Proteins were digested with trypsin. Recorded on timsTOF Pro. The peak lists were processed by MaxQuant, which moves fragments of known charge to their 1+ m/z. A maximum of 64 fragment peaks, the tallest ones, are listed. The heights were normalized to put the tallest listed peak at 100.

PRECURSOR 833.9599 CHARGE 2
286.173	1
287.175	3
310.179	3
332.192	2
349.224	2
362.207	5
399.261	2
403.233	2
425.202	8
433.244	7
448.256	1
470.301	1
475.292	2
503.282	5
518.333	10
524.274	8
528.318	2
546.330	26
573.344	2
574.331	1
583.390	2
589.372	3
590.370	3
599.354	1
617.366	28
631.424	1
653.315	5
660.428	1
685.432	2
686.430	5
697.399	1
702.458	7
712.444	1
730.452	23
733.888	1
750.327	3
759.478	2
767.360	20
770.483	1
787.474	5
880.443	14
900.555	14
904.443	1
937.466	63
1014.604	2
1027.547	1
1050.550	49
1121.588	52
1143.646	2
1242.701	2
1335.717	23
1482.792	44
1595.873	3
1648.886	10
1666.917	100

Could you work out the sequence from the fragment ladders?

Precursor m/z = 833.9599, charge = 2+, neutral mass = 1665.905 Da.

From a start of water plus a proton (19.018), the y ions read from the C-terminal end:
y2 310.179: +291.161 = a gap, perhaps K + Y
y3 425.202: +115.023 = D
y4 524.274: +99.072 = V
y5 653.315: +129.041 = E
y6 767.360: +114.045 = N
y7 880.443: +113.083 = L/I
y8 937.466: +57.023 = G
y9 1050.550: +113.084 = L/I
y10 1121.588: +71.038 = A
y ion 1335.717: +214.129 = a gap, perhaps L/I + T
y ion 1482.792: +147.075 = F
y ion 1595.873: +113.081 = L/I
Spacing between the final y ion and MH+: 71.04 = A

The b ions, taken from the N-terminus, build up from a proton (1.007):
b ion 546.330: +545.323 = a stretch of undetermined residues
b ion 617.366: +71.036 = A
b ion 730.452: +113.086 = L/I
b ion 787.474: +57.022 = G
b ion 900.555: +113.081 = L/I
b ion 1014.604: +114.049 = N
b ion 1143.646: +129.042 = E

That gives ALF<214.129>ALGLNEVD<291.161>; these steps do not settle the rest. Mass does not tell L from I, so L stands for either.

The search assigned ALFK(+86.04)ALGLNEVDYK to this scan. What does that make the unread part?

214.129 = K(+86.04) (calculated 214.132)
291.161 = YK (calculated 291.158)
The whole peptide comes to 1665.898 Da, against 1665.905 measured.

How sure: 90%
What each peak is:
| m/z | ion |
|---|---|
| 310.179 | y2 |
| 362.207 | internal-FK(+86.04) |
| 399.261 | internal-K(+86.04)AL |
| 425.202 | y3 |
| 433.244 | internal-FK(+86.04)A |
| 475.292 | internal-LFK(+86.04) |
| 518.333 | a4 |
| 524.274 | y4 |
| 528.318 | b4-H2O |
| 546.330 | b4 |
| 589.372 | a5 |
| 599.354 | b5-H2O |
| 617.366 | b5 |
| 653.315 | y5 |
| 702.458 | a6 |
| 712.444 | b6-H2O |
| 730.452 | b6 |
| 750.327 | y6-NH3 |
| 759.478 | a7 |
| 767.360 | y6 |
| 787.474 | b7 |
| 880.443 | y7 |
| 900.555 | b8 |
| 937.466 | y8 |
| 1014.604 | b9 |
| 1050.550 | y9 |
| 1121.588 | y10 |
| 1143.646 | b10 |
| 1335.717 | y11 |
| 1482.792 | y12 |
| 1595.873 | y13 |
| 1666.917 | parent |